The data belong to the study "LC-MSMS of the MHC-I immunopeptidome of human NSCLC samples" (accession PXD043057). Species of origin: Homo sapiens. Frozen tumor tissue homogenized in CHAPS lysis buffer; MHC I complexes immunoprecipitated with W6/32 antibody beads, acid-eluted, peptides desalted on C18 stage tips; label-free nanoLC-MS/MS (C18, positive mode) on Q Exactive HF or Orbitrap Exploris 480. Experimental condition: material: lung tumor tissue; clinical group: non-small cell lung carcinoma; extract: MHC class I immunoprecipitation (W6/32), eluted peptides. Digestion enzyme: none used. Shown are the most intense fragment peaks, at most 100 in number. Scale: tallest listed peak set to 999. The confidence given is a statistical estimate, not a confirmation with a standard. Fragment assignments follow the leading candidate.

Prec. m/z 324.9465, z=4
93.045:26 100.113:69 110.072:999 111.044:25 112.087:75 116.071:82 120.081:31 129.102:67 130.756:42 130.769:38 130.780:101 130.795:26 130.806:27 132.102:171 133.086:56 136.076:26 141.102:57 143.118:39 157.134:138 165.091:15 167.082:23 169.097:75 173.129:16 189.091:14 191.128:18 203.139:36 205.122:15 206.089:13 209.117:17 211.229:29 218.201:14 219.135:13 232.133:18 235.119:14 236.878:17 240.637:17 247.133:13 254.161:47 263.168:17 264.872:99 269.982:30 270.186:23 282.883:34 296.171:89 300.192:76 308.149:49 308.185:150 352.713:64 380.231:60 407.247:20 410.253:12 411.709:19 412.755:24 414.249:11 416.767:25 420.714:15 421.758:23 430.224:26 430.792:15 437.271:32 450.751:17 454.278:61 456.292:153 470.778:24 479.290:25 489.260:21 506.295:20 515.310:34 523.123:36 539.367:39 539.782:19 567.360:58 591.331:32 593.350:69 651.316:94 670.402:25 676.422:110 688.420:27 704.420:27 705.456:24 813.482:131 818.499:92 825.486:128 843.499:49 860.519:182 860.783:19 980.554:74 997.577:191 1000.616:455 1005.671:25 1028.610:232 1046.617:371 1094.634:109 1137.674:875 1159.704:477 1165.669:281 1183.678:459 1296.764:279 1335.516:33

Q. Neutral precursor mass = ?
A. With 1.00728 as the proton mass, (m/z − 1.00728) × 4 = 1295.757 Da.

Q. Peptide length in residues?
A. Number of residues: 11.

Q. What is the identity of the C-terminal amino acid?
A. L/I, leucine or isoleucine.

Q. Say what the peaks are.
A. H immonium 110.072, a10 1137.674, y10 1159.704, b10 1165.669, parent 1296.764, b8 997.577, y1 132.102, y4 456.292, a6 676.422, b9 1094.634, b5²⁺ 296.171, y3 300.192, R-NH3 immonium 112.087, b8-NH3 980.554, y5 593.350, b6²⁺ 352.713, int. PRLS 454.278, int. PRLSL 567.360, y2 203.139, b5 591.331, b6 704.420, int. LHR 407.247, b2 235.119

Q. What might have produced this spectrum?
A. HPRLSLHRPAL
Confidence: confident, 99%

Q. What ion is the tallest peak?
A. At m/z 110.072 the ion is H immonium, which denotes the immonium ion of histidine.